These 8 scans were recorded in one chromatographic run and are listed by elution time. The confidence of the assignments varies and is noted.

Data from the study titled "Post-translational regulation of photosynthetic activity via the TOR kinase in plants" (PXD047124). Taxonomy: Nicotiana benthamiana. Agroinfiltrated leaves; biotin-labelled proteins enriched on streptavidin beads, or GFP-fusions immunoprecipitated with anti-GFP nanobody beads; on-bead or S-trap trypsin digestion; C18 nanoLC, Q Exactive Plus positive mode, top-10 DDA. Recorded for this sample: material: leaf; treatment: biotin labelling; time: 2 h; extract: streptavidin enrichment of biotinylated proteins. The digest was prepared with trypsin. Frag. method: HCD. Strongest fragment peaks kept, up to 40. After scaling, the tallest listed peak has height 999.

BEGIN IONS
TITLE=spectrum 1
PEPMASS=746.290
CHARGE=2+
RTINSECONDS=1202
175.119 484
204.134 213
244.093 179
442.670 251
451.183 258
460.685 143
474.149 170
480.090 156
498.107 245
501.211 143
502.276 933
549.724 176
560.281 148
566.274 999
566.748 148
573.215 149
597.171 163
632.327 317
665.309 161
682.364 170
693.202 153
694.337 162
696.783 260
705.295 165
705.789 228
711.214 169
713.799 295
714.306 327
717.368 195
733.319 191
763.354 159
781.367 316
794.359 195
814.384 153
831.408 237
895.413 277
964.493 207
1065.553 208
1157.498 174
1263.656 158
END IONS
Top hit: DDENVNSQPFM(+15.99)R with an aluminium ion in place of three protons (+23.958 Da) (unlocalised) (confidence 0.85) or DDENVNSQP(+15.99)FMR and an aluminium ion in place of three protons (+23.958 Da), position not fixed by the fragments (confidence 0.05)
The peaks do not settle the modification site.
Matched peaks, assuming the first: y4 = 566.274; y4-CH4SO = 502.276; y1 = 175.119; y6 = 781.367; y7 = 895.413; b4 = 498.107; y7-CH4SO = 831.408; y6-CH4SO = 717.368; b6 = 711.214; b5 = 597.171; y5 = 694.337; y6-H2O = 763.354; b4-H2O = 480.090; b6-H2O = 693.202

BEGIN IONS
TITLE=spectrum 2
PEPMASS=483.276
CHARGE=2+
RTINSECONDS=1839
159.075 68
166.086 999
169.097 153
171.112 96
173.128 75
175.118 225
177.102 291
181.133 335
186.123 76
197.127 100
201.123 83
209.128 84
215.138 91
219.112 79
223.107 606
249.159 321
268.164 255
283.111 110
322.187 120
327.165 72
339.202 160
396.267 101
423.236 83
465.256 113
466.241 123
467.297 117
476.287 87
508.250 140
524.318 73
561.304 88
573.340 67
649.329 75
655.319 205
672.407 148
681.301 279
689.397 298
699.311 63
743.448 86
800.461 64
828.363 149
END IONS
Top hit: YLKPAVAGF (confidence 0.99)
Modifications: none; Intensity explained: 46%; Cleavages seen: 6 of 8
Matched peaks: y1 = 166.086; y2 = 223.107; a2 = 249.159; y7 = 689.397; PAV internal = 268.164; PAVA internal = 339.202; b6 = 672.407; y6 = 561.304; b7 = 743.448; b5 = 573.340; b8 = 800.461

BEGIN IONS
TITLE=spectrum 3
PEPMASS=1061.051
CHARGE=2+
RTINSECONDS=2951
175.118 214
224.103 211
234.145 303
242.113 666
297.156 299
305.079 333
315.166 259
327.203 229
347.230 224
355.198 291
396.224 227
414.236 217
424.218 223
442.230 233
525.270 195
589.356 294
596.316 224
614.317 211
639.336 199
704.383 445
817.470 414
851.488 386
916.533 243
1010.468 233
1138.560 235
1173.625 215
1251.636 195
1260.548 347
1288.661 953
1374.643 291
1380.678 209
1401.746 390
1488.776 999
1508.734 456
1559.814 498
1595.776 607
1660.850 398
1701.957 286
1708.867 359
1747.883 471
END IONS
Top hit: ATSLSTASIDDAAVIDELISK with an M+1 precursor (confidence 0.99)
Modifications: none; Intensity explained: 53%; Cleavages seen: 13 of 20
Matched peaks: y14 = 1488.776; y12 = 1288.661; b3-H2O = 242.113; y15 = 1559.814; y17 = 1747.883; y6 = 704.383; y7 = 817.470; y16 = 1660.850; y13 = 1401.746; y2 = 234.145; y5 = 589.356; b4-H2O = 355.198; y8 = 916.533; b5-H2O = 442.230; y3 = 347.230; y11 = 1173.625; b7-H2O = 614.317

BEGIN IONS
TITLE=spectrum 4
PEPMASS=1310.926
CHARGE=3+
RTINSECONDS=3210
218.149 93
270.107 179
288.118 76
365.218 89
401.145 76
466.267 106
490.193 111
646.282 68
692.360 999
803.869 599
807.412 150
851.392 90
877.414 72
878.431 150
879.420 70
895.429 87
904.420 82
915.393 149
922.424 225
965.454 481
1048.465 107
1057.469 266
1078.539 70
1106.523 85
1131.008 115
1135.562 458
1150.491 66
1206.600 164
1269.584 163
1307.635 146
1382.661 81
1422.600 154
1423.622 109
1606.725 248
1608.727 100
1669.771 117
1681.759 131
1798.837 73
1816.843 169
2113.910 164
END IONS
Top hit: YLGPFSGNSPSYLTGEFPGDYGW(+15.99)DTAGLSADPETFAK (confidence 0.30) or YLGPFSGNSPSYLTGEFP(+15.99)GDYGWDTAGLSADPETFAK (confidence 0.05)
The peaks do not settle the modification site.
Matched peaks, assuming the first: y6 = 692.360; y15-H2O 2+ = 803.869; y9 = 965.454; y11 = 1135.562; y20 2+ = 1057.469; y15-H2O = 1606.725; PGD internal = 270.107; y20 = 2113.910; y12 = 1206.600; y8 = 878.431; y13 = 1307.635; y16 = 1681.759; y21 2+ = 1131.008; W(+15.99)DTA internal = 490.193; y20-H2O 2+ = 1048.465; y4 = 466.267; y2 = 218.149; y3 = 365.218; TGE internal = 288.118; y10 = 1078.539

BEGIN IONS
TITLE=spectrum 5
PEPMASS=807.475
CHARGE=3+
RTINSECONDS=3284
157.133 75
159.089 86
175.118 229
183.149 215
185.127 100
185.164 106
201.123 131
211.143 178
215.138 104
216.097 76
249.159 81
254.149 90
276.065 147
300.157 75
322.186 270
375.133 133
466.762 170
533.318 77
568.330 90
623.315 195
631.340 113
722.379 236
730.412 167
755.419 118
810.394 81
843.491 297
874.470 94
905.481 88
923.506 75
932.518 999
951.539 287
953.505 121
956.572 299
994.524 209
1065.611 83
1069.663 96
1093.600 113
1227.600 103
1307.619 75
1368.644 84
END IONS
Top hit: RQIVNSGPVIASQLLLVDEVIR with an M+1 precursor (confidence 0.90)
Modifications: none; Intensity explained: 29%; Cleavages seen: 10 of 21
Matched peaks: y8 = 956.572; y7 = 843.491; b9 = 951.539; y1 = 175.118; y6 = 730.412; b7 = 755.419; y5 = 631.340; y9 = 1069.663; GPV internal = 254.149; b11 2+ = 568.330; b4 2+ = 249.159

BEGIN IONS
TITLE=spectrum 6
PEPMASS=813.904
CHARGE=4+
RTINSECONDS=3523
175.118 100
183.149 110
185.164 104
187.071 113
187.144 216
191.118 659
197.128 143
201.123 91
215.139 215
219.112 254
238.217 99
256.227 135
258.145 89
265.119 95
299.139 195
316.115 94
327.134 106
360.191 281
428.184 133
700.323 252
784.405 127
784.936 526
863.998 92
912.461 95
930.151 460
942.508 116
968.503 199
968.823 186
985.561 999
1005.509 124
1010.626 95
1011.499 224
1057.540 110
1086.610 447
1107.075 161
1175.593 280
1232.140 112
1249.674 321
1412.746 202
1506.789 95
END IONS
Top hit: AFEDPDIIHVDDTVDPVRDLEIISEELR with an M+2 precursor (confidence 0.90)
Modifications: none; Intensity explained: 38%; Cleavages seen: 10 of 27
Matched peaks: a2 = 191.118; y13 2+ = 784.936; y24 3+ = 930.151; y20 2+ = 1175.593; b2 = 219.112; y26 3+ = 1011.499; y25 3+ = 968.503; y19 2+ = 1107.075; y16 2+ = 942.508; y21 2+ = 1232.140; y18 2+ = 1057.540; y1 = 175.118

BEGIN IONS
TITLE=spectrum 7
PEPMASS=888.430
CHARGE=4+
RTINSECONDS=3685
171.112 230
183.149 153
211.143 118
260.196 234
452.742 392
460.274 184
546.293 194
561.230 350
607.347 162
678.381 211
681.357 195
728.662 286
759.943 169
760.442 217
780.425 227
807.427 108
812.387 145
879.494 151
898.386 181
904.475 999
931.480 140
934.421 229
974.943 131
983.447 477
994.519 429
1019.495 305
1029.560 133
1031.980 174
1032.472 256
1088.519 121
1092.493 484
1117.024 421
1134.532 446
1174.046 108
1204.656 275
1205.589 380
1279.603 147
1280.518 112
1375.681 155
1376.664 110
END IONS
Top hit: VAGGPLGEVVDPLYPGGSFDPLGLADDPEAFAELK + a calcium ion in place of two protons (+37.947 Da) (site open) (confidence 0.90)
Matched peaks: y8 = 904.475; y21 2+ = 1092.493; y10 = 1134.532; b11 = 994.519; y8 2+ = 452.742; y9 = 1019.495; b13 = 1204.656; y2 = 260.196; b2 = 171.112; y17-H2O 2+ = 934.421; b9 = 780.425; y6 = 678.381; b8 = 681.357; y4 = 460.274; y5 = 607.347; y13 = 1375.681; PL-CO internal = 183.149; b10 = 879.494; PL internal = 211.143; y7 = 807.427

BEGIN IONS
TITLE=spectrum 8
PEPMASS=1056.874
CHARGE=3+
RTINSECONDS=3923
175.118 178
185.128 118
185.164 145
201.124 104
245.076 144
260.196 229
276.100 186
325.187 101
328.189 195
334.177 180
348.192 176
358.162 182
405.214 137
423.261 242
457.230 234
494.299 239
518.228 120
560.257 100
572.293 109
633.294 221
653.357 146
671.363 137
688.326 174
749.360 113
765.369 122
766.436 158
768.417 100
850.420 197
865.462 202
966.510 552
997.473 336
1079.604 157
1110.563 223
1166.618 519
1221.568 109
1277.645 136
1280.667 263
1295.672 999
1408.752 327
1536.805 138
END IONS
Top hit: VLDELTLTKTDLEM(+15.99)QIESLN(+0.98)EELAYLK (confidence 0.70) or VLDELTLTKTDLEM(+15.99)Q(+0.98)IESLNEELAYLK (confidence 0.15)
Matched peaks, assuming the first: y3 = 423.261; y4 = 494.299; b4 = 457.230; y2 = 260.196; y7 = 865.462; b3 = 328.189; LDE internal = 358.162; LAY internal = 348.192; b7-H2O = 766.436; b6-H2O = 653.357; a2 = 185.164; b6 = 671.363; LEM(+15.99)Q internal = 518.228